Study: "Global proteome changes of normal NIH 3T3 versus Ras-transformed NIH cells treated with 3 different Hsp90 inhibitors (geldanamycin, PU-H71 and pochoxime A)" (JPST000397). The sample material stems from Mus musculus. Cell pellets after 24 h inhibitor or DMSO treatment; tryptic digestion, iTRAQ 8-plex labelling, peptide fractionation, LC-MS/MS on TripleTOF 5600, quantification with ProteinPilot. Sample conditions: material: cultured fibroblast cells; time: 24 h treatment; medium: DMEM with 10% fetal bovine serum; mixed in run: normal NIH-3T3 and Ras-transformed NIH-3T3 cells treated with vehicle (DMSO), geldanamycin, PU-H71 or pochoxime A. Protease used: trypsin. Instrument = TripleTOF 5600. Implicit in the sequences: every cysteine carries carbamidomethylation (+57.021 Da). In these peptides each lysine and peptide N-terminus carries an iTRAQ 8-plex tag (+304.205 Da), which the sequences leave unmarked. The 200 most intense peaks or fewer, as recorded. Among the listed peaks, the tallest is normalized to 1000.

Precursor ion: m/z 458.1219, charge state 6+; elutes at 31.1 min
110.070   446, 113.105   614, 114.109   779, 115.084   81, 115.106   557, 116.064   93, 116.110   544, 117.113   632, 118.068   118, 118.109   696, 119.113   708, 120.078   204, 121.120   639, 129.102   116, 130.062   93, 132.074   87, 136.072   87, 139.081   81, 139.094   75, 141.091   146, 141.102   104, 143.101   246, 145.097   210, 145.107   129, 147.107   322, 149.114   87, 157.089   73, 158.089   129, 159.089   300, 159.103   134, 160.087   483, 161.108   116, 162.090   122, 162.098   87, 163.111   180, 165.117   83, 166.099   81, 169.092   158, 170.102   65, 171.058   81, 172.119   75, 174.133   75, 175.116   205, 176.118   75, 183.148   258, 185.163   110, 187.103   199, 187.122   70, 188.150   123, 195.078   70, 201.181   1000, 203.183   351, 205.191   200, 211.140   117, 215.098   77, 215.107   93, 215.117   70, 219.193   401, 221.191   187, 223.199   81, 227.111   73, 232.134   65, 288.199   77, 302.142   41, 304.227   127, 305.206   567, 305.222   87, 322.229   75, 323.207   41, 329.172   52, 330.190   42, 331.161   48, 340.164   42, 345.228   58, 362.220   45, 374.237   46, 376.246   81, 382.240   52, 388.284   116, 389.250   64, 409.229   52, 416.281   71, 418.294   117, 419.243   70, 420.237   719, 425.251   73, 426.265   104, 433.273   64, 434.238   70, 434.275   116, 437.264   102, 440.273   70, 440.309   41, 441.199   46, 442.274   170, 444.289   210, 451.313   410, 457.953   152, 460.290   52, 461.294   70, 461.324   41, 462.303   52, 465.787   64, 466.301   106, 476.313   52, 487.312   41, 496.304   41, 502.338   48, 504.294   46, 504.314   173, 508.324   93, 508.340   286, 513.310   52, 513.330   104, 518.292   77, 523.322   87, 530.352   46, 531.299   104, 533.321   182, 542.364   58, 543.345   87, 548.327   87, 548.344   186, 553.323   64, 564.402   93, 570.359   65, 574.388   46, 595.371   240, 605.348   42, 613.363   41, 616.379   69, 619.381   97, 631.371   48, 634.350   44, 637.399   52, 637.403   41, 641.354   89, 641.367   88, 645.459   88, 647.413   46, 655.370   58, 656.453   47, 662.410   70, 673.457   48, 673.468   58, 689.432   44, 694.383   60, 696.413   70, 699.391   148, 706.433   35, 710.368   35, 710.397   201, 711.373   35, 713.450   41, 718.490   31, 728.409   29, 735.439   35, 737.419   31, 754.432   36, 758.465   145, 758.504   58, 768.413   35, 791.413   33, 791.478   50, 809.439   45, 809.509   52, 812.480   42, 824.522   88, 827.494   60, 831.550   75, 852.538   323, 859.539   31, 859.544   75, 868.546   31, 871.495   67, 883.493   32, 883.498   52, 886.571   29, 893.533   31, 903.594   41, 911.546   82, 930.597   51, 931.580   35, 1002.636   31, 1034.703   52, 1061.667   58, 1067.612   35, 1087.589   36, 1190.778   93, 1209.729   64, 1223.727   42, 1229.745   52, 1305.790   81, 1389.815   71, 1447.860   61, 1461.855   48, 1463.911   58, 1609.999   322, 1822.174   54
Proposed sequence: DKPLKDVIIVDSGK
How sure: 99%
Theoretical neutral mass: 2742.6930 Da
Intensity explained: 31%
Cleavages seen: 9 of 13
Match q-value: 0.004
Neutral mass: 2742.688 Da
What each peak is: reporter ion at 113.105, reporter ion at 114.109, reporter ion at 115.106, reporter ion at 116.110, reporter ion at 117.113, reporter ion at 118.109, reporter ion at 119.113, reporter ion at 121.120, b1 at 420.237, y1 at 451.313, y2 at 508.340, b4-NH3(2+) at 523.322, b7(3+) at 570.359, y3 at 595.371, y4 at 710.397, b2 at 852.538, b3-H2O at 931.580, b6 at 1609.999, b8 at 1822.174